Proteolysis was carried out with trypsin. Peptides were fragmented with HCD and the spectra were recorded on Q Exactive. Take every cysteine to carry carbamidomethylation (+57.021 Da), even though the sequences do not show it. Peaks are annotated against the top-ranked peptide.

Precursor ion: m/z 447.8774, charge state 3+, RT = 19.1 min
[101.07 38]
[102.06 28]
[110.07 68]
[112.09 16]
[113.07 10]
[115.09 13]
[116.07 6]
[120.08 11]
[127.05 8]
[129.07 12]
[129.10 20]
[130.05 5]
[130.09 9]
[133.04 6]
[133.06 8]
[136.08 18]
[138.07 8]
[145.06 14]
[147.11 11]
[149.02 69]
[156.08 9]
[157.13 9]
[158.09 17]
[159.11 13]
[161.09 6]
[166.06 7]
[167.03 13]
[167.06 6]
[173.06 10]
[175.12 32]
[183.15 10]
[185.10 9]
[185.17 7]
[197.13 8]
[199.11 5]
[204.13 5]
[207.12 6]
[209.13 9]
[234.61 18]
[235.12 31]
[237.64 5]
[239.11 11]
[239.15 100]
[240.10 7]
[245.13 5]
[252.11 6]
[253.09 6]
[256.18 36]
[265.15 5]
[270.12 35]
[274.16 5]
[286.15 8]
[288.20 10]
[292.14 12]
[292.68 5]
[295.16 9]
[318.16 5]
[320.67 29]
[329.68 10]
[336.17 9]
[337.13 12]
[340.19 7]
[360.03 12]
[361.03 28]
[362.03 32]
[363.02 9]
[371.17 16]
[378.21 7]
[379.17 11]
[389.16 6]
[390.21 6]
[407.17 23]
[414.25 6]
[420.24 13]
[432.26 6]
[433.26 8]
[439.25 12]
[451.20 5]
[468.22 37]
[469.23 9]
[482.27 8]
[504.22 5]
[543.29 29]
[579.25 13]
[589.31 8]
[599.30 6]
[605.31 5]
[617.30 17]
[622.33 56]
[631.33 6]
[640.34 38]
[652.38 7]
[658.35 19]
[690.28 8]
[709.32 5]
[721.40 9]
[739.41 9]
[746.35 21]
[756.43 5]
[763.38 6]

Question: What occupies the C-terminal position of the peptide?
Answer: N, that is, asparagine.

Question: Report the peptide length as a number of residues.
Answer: It has 12 residues.

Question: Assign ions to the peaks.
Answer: imm H at 110.07; imm Q at 101.07; y4+ at 468.22; y2+ at 270.12; imm E at 102.06; b4+ at 407.17; b7+ at 746.35; y4++ at 234.61; b6+ at 617.30; y3+ at 371.17; a2+ at 145.06; y5-NH3+ at 579.25; internal GPH at 292.14; a4+ at 379.17; b2+ at 173.06; internal PTH at 336.17; a6+ at 589.31; y1+ at 133.06; y2-NH3++ at 127.05; internal PIE at 340.19; b4-H2O+ at 389.16; y2-H2O+ at 252.11; y2-NH3+ at 253.09; b6-H2O+ at 599.30; internal PTH-H2O at 318.16; b5+ at 504.22; y4-NH3+ at 451.20

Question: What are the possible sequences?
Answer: DGPHPIEQPTHN (0.99)

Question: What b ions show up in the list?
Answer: b2, b4, b5, b6 and b7.

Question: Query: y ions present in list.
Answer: y1, y2, y3 and y4.

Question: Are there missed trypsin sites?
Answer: Missed cleavages: none.